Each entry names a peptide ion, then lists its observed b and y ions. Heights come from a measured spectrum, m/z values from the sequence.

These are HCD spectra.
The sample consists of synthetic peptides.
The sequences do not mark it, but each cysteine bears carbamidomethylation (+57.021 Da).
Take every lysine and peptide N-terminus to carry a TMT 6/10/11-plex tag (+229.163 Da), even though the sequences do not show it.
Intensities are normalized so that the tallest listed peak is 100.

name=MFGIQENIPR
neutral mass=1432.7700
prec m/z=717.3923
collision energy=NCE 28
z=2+
#	MZ	I(rel) %	label
1	175.119	18	y1
2	272.172	62	y2
3	361.211	100	b1
4	385.256	9	y3
5	499.299	76	y4
6	508.279	42	b2
7	565.301	30	b3
8	628.341	9	y5
9	678.385	35	b4
10	756.400	26	y6
11	806.443	27	b5
12	869.484	11	y7
13	926.505	38	y8
14	935.486	49	b6
15	1049.529	35	b7
16	1073.574	57	y9
17	1162.613	43	b8

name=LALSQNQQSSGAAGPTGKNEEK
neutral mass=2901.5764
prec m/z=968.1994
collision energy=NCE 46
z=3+
#	MZ	I(rel) %	label
1	343.254	72	b1
2	376.276	20	y1
3	414.291	100	b2
4	505.318	11	y2
5	527.375	55	b3
6	581.845	2	y6^2
7	614.407	31	b4
8	634.361	6	y3
9	680.895	3	y8^2
10	709.406	2	y9^2
11	742.466	18	b5
12	744.925	1	y10^2
13	748.404	10	y4
14	856.509	15	b6
15	984.568	7	b7
16	1112.626	3	b8
17	1162.683	2	y6
18	1188.611	1	y19^2
19	1199.658	1	b9
20	1343.712	1	b11
21	1360.784	1	y8
22	1417.805	2	y9

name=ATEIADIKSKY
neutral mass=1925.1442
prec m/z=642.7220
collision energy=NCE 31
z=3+
#	MZ	I(rel) %	label
1	301.207	7	b1
2	402.255	2	b2
3	492.318	5	y4^2
4	531.298	7	b3
5	548.860	100	y5^2
6	606.374	5	y6^2
7	626.371	9	y3
8	644.382	7	b4
9	650.897	12	b8^2
10	698.434	7	y8^2
11	715.419	5	b5
12	762.956	5	y9^2
13	813.479	14	y10^2
14	830.446	37	b6

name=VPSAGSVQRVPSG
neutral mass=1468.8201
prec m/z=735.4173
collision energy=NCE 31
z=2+
#	MZ	I(rel) %	label
1	260.124	10	y3
2	329.239	96	b1
3	359.193	2	y4
4	513.323	2	b3
5	515.294	2	y5
6	556.325	15	b9^2
7	571.302	21	y12^2
8	584.361	2	b4
9	605.859	11	b10^2
10	641.382	1	b5
11	643.352	2	y6
12	697.901	3	b12^2
13	728.414	3	b6
14	827.482	3	b7
15	886.474	4	y9
16	955.541	2	b8
17	957.511	4	y10
18	1044.543	4	y11
19	1141.596	100	y12

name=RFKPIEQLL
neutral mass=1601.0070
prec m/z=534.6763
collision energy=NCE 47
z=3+
#	MZ	I(rel) %	label
1	132.102	46	y1
2	193.639	14	b1^2
3	245.186	15	y2
4	267.173	3	b2^2
5	386.271	33	b1
6	445.802	34	b3^2
7	494.329	26	b4^2
8	533.340	28	b2
9	550.871	48	b5^2
10	615.392	100	b6^2
11	679.421	21	b7^2
12	1229.777	5	b6

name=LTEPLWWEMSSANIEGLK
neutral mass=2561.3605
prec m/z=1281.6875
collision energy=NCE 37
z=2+
#	MZ	I(rel) %	label
1	343.254	48	b1
2	376.276	60	y1
3	444.302	41	b2
4	489.360	13	y2
5	546.381	64	y3
6	573.345	100	b3
7	670.397	20	b4
8	675.424	31	y4
9	783.481	49	b5
10	788.508	15	y5
11	902.551	15	y6
12	969.561	24	b6
13	973.588	10	y7
14	1060.620	9	y8
15	1147.652	13	y9
16	1155.640	8	b7
17	1278.693	8	y10
18	1284.683	6	b8
19	1407.735	5	y11
20	1415.723	2	b9
21	1593.814	4	y12

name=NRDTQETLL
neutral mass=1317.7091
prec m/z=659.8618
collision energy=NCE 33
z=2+
#	MZ	I(rel) %	label
1	245.186	12	y2
2	422.727	6	b5^2
3	487.249	35	b6^2
4	537.773	88	b7^2
5	594.315	100	b8^2
6	615.341	18	b3
7	973.490	6	b6
8	1074.538	12	b7

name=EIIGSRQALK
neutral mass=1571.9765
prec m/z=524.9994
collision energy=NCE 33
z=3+
#	MZ	I(rel) %	label
1	359.213	46	b1
2	376.276	100	y1
3	443.271	72	b6^2
4	472.297	46	b2
5	489.360	78	y2
6	494.809	11	y7^2
7	507.301	15	b7^2
8	542.819	11	b8^2
9	551.351	19	y8^2
10	560.397	53	y3
11	585.381	59	b3
12	599.361	14	b9^2
13	607.893	40	y9^2
14	642.402	23	b4
15	688.456	47	y4
16	729.434	14	b5